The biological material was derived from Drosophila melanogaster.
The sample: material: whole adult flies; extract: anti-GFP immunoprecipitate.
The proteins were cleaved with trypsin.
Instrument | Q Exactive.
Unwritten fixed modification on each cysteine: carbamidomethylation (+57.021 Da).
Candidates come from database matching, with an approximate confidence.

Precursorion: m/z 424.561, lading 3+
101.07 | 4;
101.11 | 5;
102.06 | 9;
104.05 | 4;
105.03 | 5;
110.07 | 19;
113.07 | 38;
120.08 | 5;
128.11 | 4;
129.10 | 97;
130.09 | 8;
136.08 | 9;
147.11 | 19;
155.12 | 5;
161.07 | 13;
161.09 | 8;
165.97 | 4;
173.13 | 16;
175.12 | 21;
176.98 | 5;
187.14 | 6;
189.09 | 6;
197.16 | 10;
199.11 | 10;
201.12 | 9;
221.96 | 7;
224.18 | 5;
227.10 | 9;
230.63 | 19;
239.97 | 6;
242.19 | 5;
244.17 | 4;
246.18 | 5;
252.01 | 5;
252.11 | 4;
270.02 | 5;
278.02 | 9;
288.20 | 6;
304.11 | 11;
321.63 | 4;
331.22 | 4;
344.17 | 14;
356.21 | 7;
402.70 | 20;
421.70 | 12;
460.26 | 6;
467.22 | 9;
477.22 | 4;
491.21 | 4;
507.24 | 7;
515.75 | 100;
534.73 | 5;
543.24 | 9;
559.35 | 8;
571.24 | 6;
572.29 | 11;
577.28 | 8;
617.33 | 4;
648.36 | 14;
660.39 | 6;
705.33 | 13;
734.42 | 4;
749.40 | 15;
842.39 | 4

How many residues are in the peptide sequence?
The peptide has 11 residues.

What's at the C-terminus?
R = arginine.

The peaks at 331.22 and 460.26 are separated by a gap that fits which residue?
It works out to 129.04, which fits glutamate (E) (residue mass 129.04).

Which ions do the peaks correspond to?
y1 (175.12), y2 (331.22), y3 (460.26), y3++ (230.63), y7++ (402.70), y8++ (467.22), y9++ (515.75), y9+++ (344.17), y10++ (572.29), b2 (242.19), y9-NH3++ (507.24), b2-H2O (224.18), a1 (101.11), internal PEAGTD (571.24), immonium E (102.06)

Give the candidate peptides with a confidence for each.
1. KLPEAGTDERR [0.99]